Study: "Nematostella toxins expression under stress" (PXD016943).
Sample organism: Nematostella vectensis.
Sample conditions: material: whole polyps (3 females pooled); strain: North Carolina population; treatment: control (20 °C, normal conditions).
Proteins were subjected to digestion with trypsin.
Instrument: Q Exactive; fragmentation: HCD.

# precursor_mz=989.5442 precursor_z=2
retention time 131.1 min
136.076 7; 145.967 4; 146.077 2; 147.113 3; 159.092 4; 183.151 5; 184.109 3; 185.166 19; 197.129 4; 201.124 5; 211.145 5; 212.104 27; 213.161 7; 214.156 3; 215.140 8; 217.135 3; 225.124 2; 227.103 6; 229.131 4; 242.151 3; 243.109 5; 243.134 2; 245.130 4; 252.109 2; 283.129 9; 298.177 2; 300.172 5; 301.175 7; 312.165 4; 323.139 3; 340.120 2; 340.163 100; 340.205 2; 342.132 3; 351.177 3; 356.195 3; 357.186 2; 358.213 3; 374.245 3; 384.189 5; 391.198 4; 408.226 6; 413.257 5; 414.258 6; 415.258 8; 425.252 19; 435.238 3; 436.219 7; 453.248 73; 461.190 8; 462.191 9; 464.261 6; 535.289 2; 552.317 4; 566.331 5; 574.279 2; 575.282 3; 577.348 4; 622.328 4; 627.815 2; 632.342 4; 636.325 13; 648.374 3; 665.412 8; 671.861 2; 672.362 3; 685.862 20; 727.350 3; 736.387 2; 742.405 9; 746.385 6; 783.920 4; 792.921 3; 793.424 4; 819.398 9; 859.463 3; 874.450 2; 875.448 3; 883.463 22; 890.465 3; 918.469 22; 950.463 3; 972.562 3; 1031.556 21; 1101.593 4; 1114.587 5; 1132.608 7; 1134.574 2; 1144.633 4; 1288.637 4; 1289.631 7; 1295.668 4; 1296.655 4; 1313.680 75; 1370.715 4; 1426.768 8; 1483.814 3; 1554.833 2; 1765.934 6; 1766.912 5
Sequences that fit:
  LVPNQIPDEIINHVITY	0.99
Cleavages seen: 11 of 16
Termini: one end was not made by the enzyme
Peak annotations: imm. Y at 136.076 | a2 at 185.166 | b2 at 213.161 | y2 at 283.129 | int. PNQ at 340.163 | int. PDE at 342.132 | int. NHV at 351.177 | int. NQI at 356.195 | int. PNQI at 453.248 | int. INHV at 464.261 | b5-NH3 at 535.289 | b5 at 552.317 | y5 at 632.342 | b6-NH3 at 648.374 | b13²⁺ at 742.405 | y6 at 746.385 | y7 at 859.463 | y15-H2O²⁺ at 874.450 | y15²⁺ at 883.463 | y8 at 972.562 | y9 at 1101.593 | y11-H2O at 1295.668 | y11-NH3 at 1296.655 | y11 at 1313.680 | y12 at 1426.768 | b13 at 1483.814 | y13 at 1554.833 | y15 at 1765.934